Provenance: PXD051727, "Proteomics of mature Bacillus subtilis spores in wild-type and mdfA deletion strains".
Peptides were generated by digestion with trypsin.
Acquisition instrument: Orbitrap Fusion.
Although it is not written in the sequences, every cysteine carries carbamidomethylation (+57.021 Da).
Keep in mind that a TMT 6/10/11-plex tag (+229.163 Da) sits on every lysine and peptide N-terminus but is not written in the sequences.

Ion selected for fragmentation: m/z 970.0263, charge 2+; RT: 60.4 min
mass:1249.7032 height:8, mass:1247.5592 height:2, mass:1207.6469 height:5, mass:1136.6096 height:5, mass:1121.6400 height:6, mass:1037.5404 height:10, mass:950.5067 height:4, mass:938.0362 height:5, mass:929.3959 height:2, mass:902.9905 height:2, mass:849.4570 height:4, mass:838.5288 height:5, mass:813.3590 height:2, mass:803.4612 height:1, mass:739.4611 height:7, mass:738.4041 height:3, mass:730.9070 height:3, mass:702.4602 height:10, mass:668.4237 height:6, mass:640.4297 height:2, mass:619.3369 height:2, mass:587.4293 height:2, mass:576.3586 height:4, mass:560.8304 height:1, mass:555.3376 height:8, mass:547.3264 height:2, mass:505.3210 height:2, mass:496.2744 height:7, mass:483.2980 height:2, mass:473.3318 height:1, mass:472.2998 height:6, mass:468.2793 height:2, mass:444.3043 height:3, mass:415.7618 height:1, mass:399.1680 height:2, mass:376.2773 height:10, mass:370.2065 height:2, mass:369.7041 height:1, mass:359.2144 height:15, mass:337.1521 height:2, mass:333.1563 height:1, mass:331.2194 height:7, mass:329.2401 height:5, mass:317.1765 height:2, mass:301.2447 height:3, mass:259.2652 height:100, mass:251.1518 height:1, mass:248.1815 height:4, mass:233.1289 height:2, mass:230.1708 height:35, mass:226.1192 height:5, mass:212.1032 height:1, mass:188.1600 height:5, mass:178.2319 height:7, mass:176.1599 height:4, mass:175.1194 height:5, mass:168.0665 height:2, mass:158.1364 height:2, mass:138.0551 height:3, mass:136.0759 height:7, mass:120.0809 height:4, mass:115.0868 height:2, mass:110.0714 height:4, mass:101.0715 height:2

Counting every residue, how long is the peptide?
A total of 14 residues.

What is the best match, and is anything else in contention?
1. ELM[Oxidation]LAVSTGSEAEK [very strong, 99%]

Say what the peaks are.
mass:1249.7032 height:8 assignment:unknown, mass:1247.5592 height:2 assignment:unknown, mass:1207.6469 height:5 assignment:y10, mass:1136.6096 height:5 assignment:y9, mass:1121.6400 height:6 assignment:unknown, mass:1037.5404 height:10 assignment:y8, mass:950.5067 height:4 assignment:y7, mass:938.0362 height:5 assignment:parent-CH4SO^2, mass:929.3959 height:2 assignment:unknown, mass:902.9905 height:2 assignment:unknown, mass:849.4570 height:4 assignment:y6, mass:838.5288 height:5 assignment:b6-CH4SO, mass:813.3590 height:2 assignment:unknown, mass:803.4612 height:1 assignment:b5, mass:739.4611 height:7 assignment:b5-CH4SO, mass:738.4041 height:3 assignment:unknown, mass:730.9070 height:3 assignment:unknown, mass:702.4602 height:10 assignment:unknown, mass:668.4237 height:6 assignment:b4-CH4SO, mass:640.4297 height:2 assignment:unknown, mass:619.3369 height:2 assignment:b3, mass:587.4293 height:2 assignment:unknown, mass:576.3586 height:4 assignment:y3, mass:560.8304 height:1 assignment:unknown, mass:555.3376 height:8 assignment:b3-CH4SO, mass:547.3264 height:2 assignment:unknown, mass:505.3210 height:2 assignment:y2, mass:496.2744 height:7 assignment:unknown, mass:483.2980 height:2 assignment:unknown, mass:473.3318 height:1 assignment:unknown, mass:472.2998 height:6 assignment:b2, mass:468.2793 height:2 assignment:unknown, mass:444.3043 height:3 assignment:a2, mass:415.7618 height:1 assignment:unknown, mass:399.1680 height:2 assignment:unknown, mass:376.2773 height:10 assignment:y1, mass:370.2065 height:2 assignment:unknown, mass:369.7041 height:1 assignment:unknown, mass:359.2144 height:15 assignment:b1, mass:337.1521 height:2 assignment:unknown, mass:333.1563 height:1 assignment:unknown, mass:331.2194 height:7 assignment:a1, mass:329.2401 height:5 assignment:unknown, mass:317.1765 height:2 assignment:unknown, mass:301.2447 height:3 assignment:unknown, mass:259.2652 height:100 assignment:unknown, mass:251.1518 height:1 assignment:unknown, mass:248.1815 height:4 assignment:unknown, mass:233.1289 height:2 assignment:unknown, mass:230.1708 height:35 assignment:whole tag, mass:226.1192 height:5 assignment:unknown, mass:212.1032 height:1 assignment:unknown, mass:188.1600 height:5 assignment:unknown, mass:178.2319 height:7 assignment:unknown, mass:176.1599 height:4 assignment:unknown, mass:175.1194 height:5 assignment:unknown, mass:168.0665 height:2 assignment:unknown, mass:158.1364 height:2 assignment:unknown, mass:138.0551 height:3 assignment:unknown, mass:136.0759 height:7 assignment:unknown, mass:120.0809 height:4 assignment:unknown, mass:115.0868 height:2 assignment:unknown, mass:110.0714 height:4 assignment:unknown, mass:101.0715 height:2 assignment:unknown

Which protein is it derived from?
General stress protein 14 (ywrO, P80871), residues 100 to 113.

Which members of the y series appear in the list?
y1, y2, y3, y6, y7, y8, y9 and y10.

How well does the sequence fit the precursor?
Calculation gives m/z 970.0265, hence an error of -0.3 ppm.

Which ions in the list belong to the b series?
b1, b2, b3 and b5.